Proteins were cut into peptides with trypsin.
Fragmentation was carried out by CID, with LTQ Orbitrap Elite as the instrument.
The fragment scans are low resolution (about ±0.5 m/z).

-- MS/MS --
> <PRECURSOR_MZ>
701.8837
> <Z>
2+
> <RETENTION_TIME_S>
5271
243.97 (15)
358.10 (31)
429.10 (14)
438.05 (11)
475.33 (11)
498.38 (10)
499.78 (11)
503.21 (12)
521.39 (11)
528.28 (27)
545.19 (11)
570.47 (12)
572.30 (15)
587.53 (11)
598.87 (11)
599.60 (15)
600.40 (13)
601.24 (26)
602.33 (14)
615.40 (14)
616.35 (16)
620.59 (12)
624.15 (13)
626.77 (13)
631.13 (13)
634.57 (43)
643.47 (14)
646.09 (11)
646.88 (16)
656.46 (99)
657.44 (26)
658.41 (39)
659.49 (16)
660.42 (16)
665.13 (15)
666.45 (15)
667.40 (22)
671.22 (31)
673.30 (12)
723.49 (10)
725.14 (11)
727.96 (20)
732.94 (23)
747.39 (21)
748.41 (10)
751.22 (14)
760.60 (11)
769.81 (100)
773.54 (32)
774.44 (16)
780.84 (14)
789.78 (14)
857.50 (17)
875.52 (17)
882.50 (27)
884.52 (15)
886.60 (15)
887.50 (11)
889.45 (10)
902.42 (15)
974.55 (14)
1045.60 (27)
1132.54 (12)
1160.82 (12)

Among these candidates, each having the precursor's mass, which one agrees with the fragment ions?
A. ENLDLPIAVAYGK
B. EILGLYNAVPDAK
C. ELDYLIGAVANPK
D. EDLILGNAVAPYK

The answer is C. Ion matches (b and y): 2 for A, 3 for B, 15 for C and 2 for D.

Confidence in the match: confident, 99%
Peak identities: y2 at 243.97, b3 or y3 at 358.10, y4 at 429.10, b4-H2O at 503.21, b4 at 521.39, y5 at 528.28, b5-H2O at 616.35, b5 at 634.57, y7 at 656.46, y7+i at 657.44, b6 at 747.39, b6+i at 748.41, y8 at 769.81, b8-H2O at 857.50, b8 at 875.52, y9 at 882.50, b9 at 974.55, y10 or b10 at 1045.60, y11 at 1160.82